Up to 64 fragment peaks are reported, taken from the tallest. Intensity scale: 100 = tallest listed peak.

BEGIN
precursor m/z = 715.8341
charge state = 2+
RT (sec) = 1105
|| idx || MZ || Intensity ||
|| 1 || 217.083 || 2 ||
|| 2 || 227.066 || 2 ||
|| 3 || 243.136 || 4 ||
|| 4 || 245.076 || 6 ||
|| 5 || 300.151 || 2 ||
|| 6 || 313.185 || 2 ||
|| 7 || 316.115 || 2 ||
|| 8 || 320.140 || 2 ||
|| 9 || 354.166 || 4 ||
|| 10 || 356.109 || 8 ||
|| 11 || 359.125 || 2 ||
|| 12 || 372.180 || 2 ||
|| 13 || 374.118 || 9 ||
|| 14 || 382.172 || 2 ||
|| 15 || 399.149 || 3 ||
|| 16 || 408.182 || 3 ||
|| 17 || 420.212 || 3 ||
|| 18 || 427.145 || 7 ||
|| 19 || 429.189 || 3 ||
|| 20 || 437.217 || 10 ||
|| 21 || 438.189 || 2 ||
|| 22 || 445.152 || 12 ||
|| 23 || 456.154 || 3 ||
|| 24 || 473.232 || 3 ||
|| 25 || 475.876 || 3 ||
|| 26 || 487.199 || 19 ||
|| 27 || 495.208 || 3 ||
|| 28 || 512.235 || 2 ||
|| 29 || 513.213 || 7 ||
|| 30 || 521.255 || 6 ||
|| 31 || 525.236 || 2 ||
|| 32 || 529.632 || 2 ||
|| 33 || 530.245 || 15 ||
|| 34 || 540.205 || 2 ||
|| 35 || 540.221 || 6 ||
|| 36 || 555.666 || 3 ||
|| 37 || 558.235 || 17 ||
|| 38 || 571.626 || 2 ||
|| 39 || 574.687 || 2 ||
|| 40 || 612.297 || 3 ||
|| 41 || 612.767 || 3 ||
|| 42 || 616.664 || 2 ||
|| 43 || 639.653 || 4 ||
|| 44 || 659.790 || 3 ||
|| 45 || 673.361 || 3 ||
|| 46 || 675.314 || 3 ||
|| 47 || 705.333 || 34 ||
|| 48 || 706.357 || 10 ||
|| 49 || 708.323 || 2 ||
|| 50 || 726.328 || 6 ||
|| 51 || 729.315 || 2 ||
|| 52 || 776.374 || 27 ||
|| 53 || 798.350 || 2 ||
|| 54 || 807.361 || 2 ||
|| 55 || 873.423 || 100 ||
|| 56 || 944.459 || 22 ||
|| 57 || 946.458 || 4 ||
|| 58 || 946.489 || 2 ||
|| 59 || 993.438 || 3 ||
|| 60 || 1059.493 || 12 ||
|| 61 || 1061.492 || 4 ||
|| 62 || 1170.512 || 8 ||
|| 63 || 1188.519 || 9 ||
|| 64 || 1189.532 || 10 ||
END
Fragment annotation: {"227.066": "int ED-H2O", "243.136": "b2", "245.076": "int ED", "354.166": "b3-H2O", "356.109": "int EED-H2O", "372.180": "b3", "374.118": "int EED", "420.212": "y4", "437.217": "y9++", "445.152": "int EEDA", "487.199": "b4", "521.255": "y5", "530.245": "y11++", "540.221": "b5-H2O", "558.235": "b5", "705.333": "y7", "708.323": "b7-H2O", "726.328": "b7", "776.374": "y8", "873.423": "y9", "944.459": "y10", "993.438": "b10-H2O", "1059.493": "y11", "1170.512": "y12-H2O", "1188.519": "y12", "1189.532": "y12 isotope"}
Rank 1: IEEDAPAPSTSADK (secure, 99%)
Monoisotopic mass: 1429.6573 Da | Precursor error: -2.5 ppm | Backbone bonds with an ion: 8 of 13 | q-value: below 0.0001

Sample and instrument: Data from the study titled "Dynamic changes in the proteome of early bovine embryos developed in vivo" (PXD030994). The analysed material came from Bos taurus. The study follows proteome changes across preimplantation development of bovine embryos produced in vivo in superovulated, inseminated donor cows. Pools of embryos at successive stages (8-12 cell, morula, compact morula, blastocyst in these runs) were compared by label-free spectral counting, with pairwise comparisons between consecutive stages. Sample details: strain: Holstein (donor dams); material: pooled embryos; setting: developed in vivo; time: 8-12 cell stage. The enzyme used for digestion was trypsin. What were the spectra measured on? timsTOF Pro.